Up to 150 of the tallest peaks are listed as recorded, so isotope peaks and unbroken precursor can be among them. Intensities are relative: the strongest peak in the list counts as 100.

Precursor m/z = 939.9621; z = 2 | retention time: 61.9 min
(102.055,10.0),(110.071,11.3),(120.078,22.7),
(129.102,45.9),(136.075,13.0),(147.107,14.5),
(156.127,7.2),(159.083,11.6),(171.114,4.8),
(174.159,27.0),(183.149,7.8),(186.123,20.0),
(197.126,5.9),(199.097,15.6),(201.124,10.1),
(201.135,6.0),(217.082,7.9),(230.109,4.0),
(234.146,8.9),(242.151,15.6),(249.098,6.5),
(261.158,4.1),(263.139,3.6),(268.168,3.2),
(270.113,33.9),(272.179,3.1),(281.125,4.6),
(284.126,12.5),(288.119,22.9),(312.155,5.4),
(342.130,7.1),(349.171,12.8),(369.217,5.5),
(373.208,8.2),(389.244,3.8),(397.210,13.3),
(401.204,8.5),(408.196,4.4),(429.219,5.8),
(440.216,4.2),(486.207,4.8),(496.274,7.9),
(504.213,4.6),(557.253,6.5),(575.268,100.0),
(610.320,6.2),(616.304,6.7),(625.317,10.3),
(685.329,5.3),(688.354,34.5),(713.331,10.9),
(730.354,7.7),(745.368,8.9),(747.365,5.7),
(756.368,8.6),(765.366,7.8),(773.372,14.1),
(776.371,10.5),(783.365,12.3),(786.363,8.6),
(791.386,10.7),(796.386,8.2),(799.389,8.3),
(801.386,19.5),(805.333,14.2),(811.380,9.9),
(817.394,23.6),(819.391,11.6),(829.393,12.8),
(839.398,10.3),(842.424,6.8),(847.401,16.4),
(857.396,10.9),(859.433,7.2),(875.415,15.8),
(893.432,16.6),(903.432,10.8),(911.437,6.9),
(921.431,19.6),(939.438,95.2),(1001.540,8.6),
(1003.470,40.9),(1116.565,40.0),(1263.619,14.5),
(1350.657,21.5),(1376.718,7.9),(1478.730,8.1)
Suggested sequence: ASEIQSFIWELPEDSK, probability 0.99
Modifications: none; Mass error: +2.6 ppm; Intensity explained: 39%; Precursor neutral mass: 1877.910 Da; Order not fixed by the main ion series: A1-E3, P12-E13, S15-K16
Interpreted peaks: imm. E (102.055), y1-H2O (129.102), y2 (234.146), b3-H2O (270.113), b3 (288.119), int(PED) (342.130), y3 (349.171), a4 (373.208), b4 (401.204), y5-H2O (557.253), y5 (575.268), b6 (616.304), y6 (688.354), y7-H2O (799.389), y7 (817.394), b8-NH3 (859.433), y8 (1003.470), y9 (1116.565), y10 (1263.619), y11 (1350.657), y12 (1478.730)

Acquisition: Enzymatic digestion was performed using trypsin.